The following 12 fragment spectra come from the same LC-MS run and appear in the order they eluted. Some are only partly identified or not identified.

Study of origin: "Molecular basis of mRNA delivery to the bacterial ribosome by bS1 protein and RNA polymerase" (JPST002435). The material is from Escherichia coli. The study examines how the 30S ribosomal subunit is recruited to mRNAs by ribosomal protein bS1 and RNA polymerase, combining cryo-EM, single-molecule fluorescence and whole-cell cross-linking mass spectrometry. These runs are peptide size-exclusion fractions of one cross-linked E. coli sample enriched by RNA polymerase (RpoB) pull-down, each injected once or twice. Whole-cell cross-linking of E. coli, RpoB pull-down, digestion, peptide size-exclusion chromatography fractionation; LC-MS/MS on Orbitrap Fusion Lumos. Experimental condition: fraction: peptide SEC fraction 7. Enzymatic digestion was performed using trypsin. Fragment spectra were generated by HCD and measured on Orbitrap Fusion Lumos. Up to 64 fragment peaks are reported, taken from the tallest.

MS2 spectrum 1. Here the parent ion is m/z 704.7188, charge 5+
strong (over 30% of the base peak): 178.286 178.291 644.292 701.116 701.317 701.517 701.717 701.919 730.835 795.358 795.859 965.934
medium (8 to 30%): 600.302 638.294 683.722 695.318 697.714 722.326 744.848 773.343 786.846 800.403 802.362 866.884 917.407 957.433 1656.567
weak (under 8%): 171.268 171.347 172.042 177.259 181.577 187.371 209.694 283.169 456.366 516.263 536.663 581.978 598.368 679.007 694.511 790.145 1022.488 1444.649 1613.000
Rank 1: RMAE(me)ENKWTDNAEPTEDSSDYHVTTSQHAR
Match probability: 10%
Other contenders: RMAEE(me)NKWTDNAEPTEDSSDYHVTTSQHAR (10%); R(me)MAEENKWTDNAEPTEDSSDYHVTTSQHAR (5%); RMAEENKWTD(me)NAEPTEDSSDYHVTTSQHAR (5%)
Explained peaks (best match):
  600.302 y10²⁺
  638.294 b10²⁺
  644.292 y17³⁺
  695.318 b11²⁺
  701.116 parent-H2O⁵⁺
  701.317 parent-H2O⁵⁺ iso1
  701.517 parent-H2O⁵⁺ iso2
  701.717 parent-H2O⁵⁺ iso3
  722.326 b12-NH3²⁺
  730.835 b12²⁺
  744.848 y13²⁺
  786.846 b13-NH3²⁺
  795.358 b13²⁺
  795.859 b13²⁺ iso1
  800.403 y7
  802.362 y14²⁺
  866.884 y15²⁺
  917.407 y16²⁺
  965.934 y17²⁺

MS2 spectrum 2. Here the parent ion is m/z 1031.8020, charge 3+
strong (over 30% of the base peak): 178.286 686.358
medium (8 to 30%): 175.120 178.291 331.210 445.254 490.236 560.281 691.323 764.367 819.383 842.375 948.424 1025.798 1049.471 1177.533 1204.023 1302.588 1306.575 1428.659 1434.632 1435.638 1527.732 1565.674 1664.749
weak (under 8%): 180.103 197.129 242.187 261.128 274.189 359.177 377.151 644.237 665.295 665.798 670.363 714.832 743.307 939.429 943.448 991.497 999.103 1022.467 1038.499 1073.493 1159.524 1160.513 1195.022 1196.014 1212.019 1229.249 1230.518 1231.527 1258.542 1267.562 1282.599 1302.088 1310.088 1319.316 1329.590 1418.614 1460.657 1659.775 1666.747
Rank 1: IM(ox)TGAPVPEGC(cam)EAVVMQEQTEQMDNGVR selected as M+1
Match probability: 99%
Other contenders: none in contention
Explained peaks:
  175.120 y1
  197.129 b2-CH4SO
  261.128 b2
  274.189 y2
  331.210 y3
  359.177 int VMQ
  377.151 int M(ox)TGA
  445.254 y4
  490.236 b5
  560.281 y5
  644.237 int PEGC(cam)EA
  686.358 b7
  691.323 y6
  819.383 y7
  948.424 y8
  1025.798 parent-NH3³⁺
  1049.471 y9
  1159.524 y10-H2O
  1160.513 y10-NH3
  1177.533 y10
  1195.022 y21-H2O²⁺
  1204.023 y21²⁺
  1258.542 b12
  1302.088 y23²⁺
  1302.588 y23²⁺ iso1
  1306.575 y11
  1329.590 b13
  1428.659 b14
  1434.632 y12
  1435.638 y12 iso1
  1527.732 b15
  1565.674 y13
  1664.749 y14

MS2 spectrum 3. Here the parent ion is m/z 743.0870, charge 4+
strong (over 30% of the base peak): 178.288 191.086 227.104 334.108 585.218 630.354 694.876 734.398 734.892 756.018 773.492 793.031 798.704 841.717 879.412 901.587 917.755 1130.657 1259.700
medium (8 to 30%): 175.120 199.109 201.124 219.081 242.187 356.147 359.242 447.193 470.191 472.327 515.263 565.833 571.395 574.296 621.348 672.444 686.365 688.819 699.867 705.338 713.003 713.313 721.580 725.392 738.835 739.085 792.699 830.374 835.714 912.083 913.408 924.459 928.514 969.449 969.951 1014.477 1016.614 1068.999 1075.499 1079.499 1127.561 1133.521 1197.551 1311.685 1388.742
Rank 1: SMDLEQEC(cam)EQLREELN(deam)ETNSETKR
Match probability: 45%
Other contenders: SMDLEQEC(cam)EQLREELNETN(deam)SETKR (35%)
Explained peaks (best match):
  175.120 y1
  191.086 a2
  219.081 b2
  334.108 b3
  447.193 b4
  713.003 y17³⁺
  738.835 parent-NH3⁴⁺
  739.085 parent-NH3⁴⁺ iso1
  756.018 y18³⁺
  798.704 y19³⁺
  841.717 y20³⁺
  879.412 y21³⁺
  917.755 y22³⁺
  924.459 y15²⁺
  1068.999 y17²⁺
  1079.499 y9
  1133.521 y18²⁺
  1197.551 y19²⁺

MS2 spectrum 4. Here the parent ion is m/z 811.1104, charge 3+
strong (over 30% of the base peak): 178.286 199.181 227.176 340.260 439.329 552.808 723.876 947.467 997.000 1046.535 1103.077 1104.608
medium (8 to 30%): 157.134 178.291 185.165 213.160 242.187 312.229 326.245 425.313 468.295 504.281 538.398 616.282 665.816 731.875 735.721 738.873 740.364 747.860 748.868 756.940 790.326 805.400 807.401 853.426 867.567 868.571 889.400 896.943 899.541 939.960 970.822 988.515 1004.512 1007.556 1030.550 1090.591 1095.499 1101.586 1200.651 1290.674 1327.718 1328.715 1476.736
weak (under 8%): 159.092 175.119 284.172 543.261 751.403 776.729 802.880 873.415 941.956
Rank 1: LLIVVTSTQGEGEPPEE(me)AVALHK
Match probability: 45%
Other contenders: LLIVVTSTQGEGEPPE(me)EAVALHK (40%)
Explained peaks (best match):
  185.165 int IV-CO
  199.181 a2
  213.160 int IV
  227.176 b2
  284.172 y2
  312.229 int IVV
  326.245 int LIV
  340.260 b3
  425.313 int LIVV
  439.329 b4
  468.295 y4
  504.281 y9²⁺
  538.398 b5
  552.808 y10²⁺
  735.721 y21³⁺
  738.873 y14²⁺
  853.426 y16²⁺
  896.943 y17²⁺
  947.467 y18²⁺
  997.000 y19²⁺
  1007.556 y9
  1046.535 y20²⁺
  1103.077 y21²⁺
  1104.608 y10
  1290.674 y12
  1327.718 b13
  1328.715 b13 iso1
  1476.736 y14

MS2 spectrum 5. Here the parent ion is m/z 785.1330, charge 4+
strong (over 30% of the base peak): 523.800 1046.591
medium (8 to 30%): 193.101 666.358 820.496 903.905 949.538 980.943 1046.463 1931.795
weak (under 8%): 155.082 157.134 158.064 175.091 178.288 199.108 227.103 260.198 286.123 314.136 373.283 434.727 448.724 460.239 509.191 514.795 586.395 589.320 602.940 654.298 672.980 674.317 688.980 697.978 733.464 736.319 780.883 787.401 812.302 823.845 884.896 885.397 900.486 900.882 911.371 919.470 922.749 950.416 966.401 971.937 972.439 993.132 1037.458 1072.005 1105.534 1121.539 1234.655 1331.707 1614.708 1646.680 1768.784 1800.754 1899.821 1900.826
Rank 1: TKM(ox)YKN(deam)IVDGNHQMEPGMPESFNVLLK
Match probability: 80%
Other contenders: none in contention
Explained peaks:
  155.082 int PG
  199.108 int EP-CO
  227.103 int EP
  260.198 y2
  286.123 int PGM
  314.136 int PES
  373.283 y3
  514.795 y9-H2O²⁺
  523.800 y9²⁺
  586.395 y5
  589.320 y10²⁺
  602.940 b15³⁺
  654.298 b17³⁺
  666.358 y12²⁺
  674.317 int PESFNV
  697.978 b18³⁺
  733.464 y6
  780.883 parent-NH3⁴⁺
  787.401 y14-H2O²⁺
  820.496 y7
  949.538 y8
  971.937 b17-H2O²⁺
  972.439 b17-NH3²⁺
  980.943 b17²⁺
  1037.458 b18-H2O²⁺
  1046.463 b18²⁺
  1046.591 y9
  1072.005 y19²⁺
  1121.539 y20²⁺
  1234.655 y11
  1331.707 y12

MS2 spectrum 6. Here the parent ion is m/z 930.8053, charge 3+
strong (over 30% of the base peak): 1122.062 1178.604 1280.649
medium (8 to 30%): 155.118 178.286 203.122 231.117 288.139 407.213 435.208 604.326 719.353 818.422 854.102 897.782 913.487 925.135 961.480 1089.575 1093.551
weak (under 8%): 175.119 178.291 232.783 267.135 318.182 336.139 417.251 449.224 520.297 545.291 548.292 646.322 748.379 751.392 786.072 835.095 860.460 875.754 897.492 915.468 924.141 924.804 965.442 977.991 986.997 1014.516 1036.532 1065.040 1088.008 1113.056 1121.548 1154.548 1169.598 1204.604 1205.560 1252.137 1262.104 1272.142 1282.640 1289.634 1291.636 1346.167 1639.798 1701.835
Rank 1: VMGFIGGTSDRPAPISDKE(me)VDAIMNR
Match probability: 90%
Other contenders: none in contention
Explained peaks:
  175.119 y1
  203.122 a2
  231.117 b2
  288.139 b3
  318.182 int GFI
  336.139 int MGF
  407.213 a4
  435.208 b4
  449.224 int MGFI
  520.297 a5
  545.291 y9²⁺
  548.292 b5
  604.326 y5
  646.322 y11²⁺
  719.353 y6
  751.392 y13²⁺
  818.422 y7
  835.095 y23³⁺
  854.102 y24³⁺
  897.782 y25³⁺
  913.487 y16²⁺
  915.468 b18²⁺
  924.804 parent-H2O³⁺
  925.135 parent-NH3³⁺
  961.480 y8
  965.442 b10
  977.991 b19-H2O²⁺
  986.997 b19²⁺
  1014.516 y18²⁺
  1036.532 b20²⁺
  1065.040 y19²⁺
  1089.575 y9
  1093.551 y20²⁺
  1113.056 y21-H2O²⁺
  1121.548 b11
  1122.062 y21²⁺
  1169.598 y22-H2O²⁺
  1178.604 y22²⁺
  1204.604 y10
  1252.137 y23²⁺
  1272.142 y24-NH3²⁺
  1280.649 y24²⁺
  1289.634 b13
  1291.636 y11
  1346.167 y25²⁺
  1701.835 b17

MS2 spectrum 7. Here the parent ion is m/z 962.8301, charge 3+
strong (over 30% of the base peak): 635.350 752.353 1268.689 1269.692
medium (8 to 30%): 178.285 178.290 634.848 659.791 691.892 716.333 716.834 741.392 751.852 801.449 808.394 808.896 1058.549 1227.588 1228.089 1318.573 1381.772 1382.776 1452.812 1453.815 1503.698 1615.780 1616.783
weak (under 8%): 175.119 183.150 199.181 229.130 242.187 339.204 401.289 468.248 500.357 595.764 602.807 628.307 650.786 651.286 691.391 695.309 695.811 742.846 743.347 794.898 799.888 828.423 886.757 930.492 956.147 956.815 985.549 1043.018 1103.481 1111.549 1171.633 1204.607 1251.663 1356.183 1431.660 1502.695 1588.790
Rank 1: RNDLEISC(cam)DSQIALPIQEGEDVLIR selected as M+3
Match probability: 99%
Other contenders: none in contention
Explained peaks:
  175.119 y1
  339.204 int PIQ
  401.289 y3
  468.248 int PIQE
  500.357 y4
  595.764 b10²⁺
  628.307 b5
  634.848 y11²⁺
  635.350 y11²⁺ iso1
  650.786 b11-H2O²⁺
  651.286 b11-H2O²⁺ iso1
  659.791 b11²⁺
  691.391 y12²⁺
  691.892 y12²⁺ iso1
  716.333 b12²⁺
  716.834 b12²⁺ iso1
  741.392 b6
  742.846 b13-H2O²⁺
  743.347 b13-H2O²⁺ iso1
  751.852 b13²⁺
  752.353 b13²⁺ iso1
  801.449 y7
  808.394 b14²⁺
  808.896 b14²⁺ iso1
  828.423 b7
  930.492 y8
  956.147 parent-NH3³⁺
  1058.549 y9
  1103.481 b9
  1171.633 y10
  1251.663 y11-NH3
  1268.689 y11
  1269.692 y11 iso1
  1318.573 b11
  1381.772 y12
  1382.776 y12 iso1
  1431.660 b12
  1452.812 y13
  1453.815 y13 iso1
  1502.695 b13
  1503.698 b13 iso1
  1615.780 b14
  1616.783 b14 iso1

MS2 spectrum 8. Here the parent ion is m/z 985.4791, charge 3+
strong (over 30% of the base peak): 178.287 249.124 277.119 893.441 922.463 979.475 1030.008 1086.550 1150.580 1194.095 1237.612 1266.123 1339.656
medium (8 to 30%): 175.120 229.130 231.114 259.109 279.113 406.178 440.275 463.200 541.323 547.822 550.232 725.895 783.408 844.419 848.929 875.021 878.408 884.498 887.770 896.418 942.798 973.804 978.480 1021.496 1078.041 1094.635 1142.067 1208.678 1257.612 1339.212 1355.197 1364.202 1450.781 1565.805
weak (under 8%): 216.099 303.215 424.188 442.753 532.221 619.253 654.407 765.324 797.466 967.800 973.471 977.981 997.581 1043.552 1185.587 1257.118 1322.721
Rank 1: EFFGSSQLSQFMDQNNPLSE(me)ITHKR
Match probability: 90%
Other contenders: none in contention
Explained peaks:
  175.120 y1
  216.099 int SQ
  249.124 a2
  259.109 b2-H2O
  277.119 b2
  303.215 y2
  406.178 b3-H2O
  424.188 b3
  440.275 y3
  442.753 y7²⁺
  463.200 b4-H2O
  541.323 y4
  547.822 y9²⁺
  550.232 b5-H2O
  654.407 y5
  725.895 y12²⁺
  765.324 b7-H2O
  783.408 y13²⁺
  797.466 y6
  844.419 y22³⁺
  848.929 y14²⁺
  878.408 b8-H2O
  884.498 y7
  893.441 y23³⁺
  896.418 b8
  922.463 y15²⁺
  977.981 y16-NH3²⁺
  978.480 y16-NH3²⁺ iso1
  979.475 parent-H2O³⁺
  997.581 y8
  1021.496 y17-NH3²⁺
  1030.008 y17²⁺
  1078.041 y18-NH3²⁺
  1086.550 y18²⁺
  1094.635 y9
  1142.067 y19-NH3²⁺
  1150.580 y19²⁺
  1185.587 y20-NH3²⁺
  1194.095 y20²⁺
  1208.678 y10
  1237.612 y21²⁺
  1257.118 y22-H2O²⁺
  1257.612 y22-NH3²⁺
  1266.123 y22²⁺
  1322.721 y11
  1339.656 y23²⁺
  1450.781 y12
  1565.805 y13

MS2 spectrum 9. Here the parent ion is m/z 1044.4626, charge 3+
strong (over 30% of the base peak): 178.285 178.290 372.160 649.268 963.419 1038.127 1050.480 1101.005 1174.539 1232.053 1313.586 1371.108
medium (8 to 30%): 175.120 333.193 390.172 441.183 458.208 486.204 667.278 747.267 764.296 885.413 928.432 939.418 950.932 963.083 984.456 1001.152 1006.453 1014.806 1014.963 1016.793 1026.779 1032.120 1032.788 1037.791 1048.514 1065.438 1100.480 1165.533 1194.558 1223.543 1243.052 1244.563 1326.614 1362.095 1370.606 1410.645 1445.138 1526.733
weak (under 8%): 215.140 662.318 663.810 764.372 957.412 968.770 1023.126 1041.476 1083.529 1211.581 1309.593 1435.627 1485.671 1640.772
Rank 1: ELM(ox)NYDFTAQMENSLDQVANHEAEWK selected as M+2
Match probability: 99%
Other contenders: none in contention
Explained peaks:
  215.140 a2
  333.193 y2
  372.160 b3-H2O
  390.172 b3
  486.204 b4-H2O
  649.268 b5-H2O
  662.318 y5
  663.810 y11²⁺
  667.278 b5
  764.296 b6-H2O
  885.413 y15²⁺
  950.932 y16²⁺
  963.083 y24³⁺
  963.419 y24³⁺ iso1
  984.456 y8
  1006.453 y17-NH3²⁺
  1014.963 y17²⁺
  1037.791 parent-H2O³⁺
  1038.127 parent-NH3³⁺
  1041.476 y18-H2O²⁺
  1050.480 y18²⁺
  1083.529 y9
  1101.005 y19²⁺
  1165.533 y20-H2O²⁺
  1174.539 y20²⁺
  1194.558 y10-NH3
  1211.581 y10
  1223.543 y21-NH3²⁺
  1232.053 y21²⁺
  1309.593 y11-NH3
  1313.586 y22²⁺
  1326.614 y11
  1362.095 y23-NH3²⁺
  1370.606 y23²⁺
  1371.108 y23²⁺ iso1
  1526.733 y13
  1640.772 y14

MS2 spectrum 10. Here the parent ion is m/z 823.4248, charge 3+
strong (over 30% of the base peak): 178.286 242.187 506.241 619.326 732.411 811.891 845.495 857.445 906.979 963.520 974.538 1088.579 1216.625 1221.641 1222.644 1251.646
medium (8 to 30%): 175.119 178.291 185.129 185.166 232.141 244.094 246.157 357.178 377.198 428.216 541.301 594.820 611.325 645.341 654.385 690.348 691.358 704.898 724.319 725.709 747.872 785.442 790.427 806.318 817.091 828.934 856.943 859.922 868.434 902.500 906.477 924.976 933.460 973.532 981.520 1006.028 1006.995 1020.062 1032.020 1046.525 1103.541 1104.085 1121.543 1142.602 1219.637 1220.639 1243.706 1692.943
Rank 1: VLKADQEFDGLYNELLLEMAR selected as M+1
Match probability: 99%
Other contenders: none in contention
Explained peaks:
  175.119 y1
  185.166 a2
  242.187 int LK
  244.094 int DQ
  246.157 y2
  357.178 int NEL
  377.198 y3
  506.241 y4
  619.326 y5
  690.348 b12²⁺
  732.411 y6
  811.891 b14²⁺
  817.091 parent-H2O³⁺
  845.495 y7
  859.922 b15-NH3²⁺
  868.434 b15²⁺
  924.976 b16²⁺
  974.538 y8
  981.520 b17²⁺
  1046.525 b9
  1088.579 y9
  1103.541 b10
  1216.625 b11
  1251.646 y10

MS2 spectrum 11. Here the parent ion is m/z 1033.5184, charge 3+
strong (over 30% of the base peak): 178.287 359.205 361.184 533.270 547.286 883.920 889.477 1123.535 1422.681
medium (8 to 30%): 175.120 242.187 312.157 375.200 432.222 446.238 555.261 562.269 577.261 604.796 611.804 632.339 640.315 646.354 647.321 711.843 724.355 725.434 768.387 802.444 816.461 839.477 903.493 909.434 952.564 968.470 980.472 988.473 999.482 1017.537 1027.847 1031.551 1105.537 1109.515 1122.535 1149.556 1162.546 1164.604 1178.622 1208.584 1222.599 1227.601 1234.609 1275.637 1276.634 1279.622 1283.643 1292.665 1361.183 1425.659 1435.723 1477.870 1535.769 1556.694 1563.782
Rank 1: HEIISEAEAEVAE(me)IQE(me)QFQSGLVTAGER
Match probability: 90%
Other contenders: none in contention
Explained peaks:
  175.120 y1
  361.184 y3
  432.222 y4
  533.270 y5
  555.261 b10²⁺
  604.796 b11²⁺
  632.339 y6
  640.315 b12²⁺
  711.843 b13²⁺
  768.387 b14²⁺
  802.444 y8
  889.477 y9
  909.434 b8
  980.472 b9
  1017.537 y10
  1027.847 parent-NH3³⁺
  1105.537 b19²⁺
  1109.515 b10
  1164.604 y11
  1208.584 b11
  1275.637 y12-NH3
  1276.634 y12-NH3 iso1
  1279.622 b12
  1283.643 b23²⁺
  1292.665 y12
  1361.183 b25-NH3²⁺
  1422.681 b13
  1435.723 y13
  1535.769 b14
  1563.782 y14

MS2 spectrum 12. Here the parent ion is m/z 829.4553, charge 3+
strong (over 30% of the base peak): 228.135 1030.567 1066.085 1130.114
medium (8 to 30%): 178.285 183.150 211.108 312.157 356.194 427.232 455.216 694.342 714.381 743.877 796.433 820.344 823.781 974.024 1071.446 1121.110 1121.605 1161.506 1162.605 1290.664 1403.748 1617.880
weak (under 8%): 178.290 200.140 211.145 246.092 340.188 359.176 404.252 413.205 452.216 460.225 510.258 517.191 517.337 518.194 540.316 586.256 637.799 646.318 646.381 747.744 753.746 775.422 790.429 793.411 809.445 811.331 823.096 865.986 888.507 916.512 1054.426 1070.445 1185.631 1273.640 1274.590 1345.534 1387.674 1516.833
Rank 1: VQQAIDTITLLQME(me)IEELKEK
Match probability: 85%
Other contenders: none in contention
Explained peaks:
  200.140 a2
  211.108 b2-NH3
  228.135 b2
  356.194 b3
  404.252 y3
  427.232 b4
  517.337 y4
  540.316 b5
  646.381 y5
  753.746 y19³⁺
  775.422 y6
  796.433 y20³⁺
  809.445 y13²⁺
  823.781 parent-NH3³⁺
  865.986 y14²⁺
  888.507 y7
  916.512 y15²⁺
  974.024 y16²⁺
  1030.567 y17²⁺
  1066.085 y18²⁺
  1121.110 y19-H2O²⁺
  1121.605 y19-NH3²⁺
  1130.114 y19²⁺
  1162.605 y9
  1185.631 y20-NH3²⁺
  1273.640 y10-NH3
  1290.664 y10
  1403.748 y11
  1516.833 y12
  1617.880 y13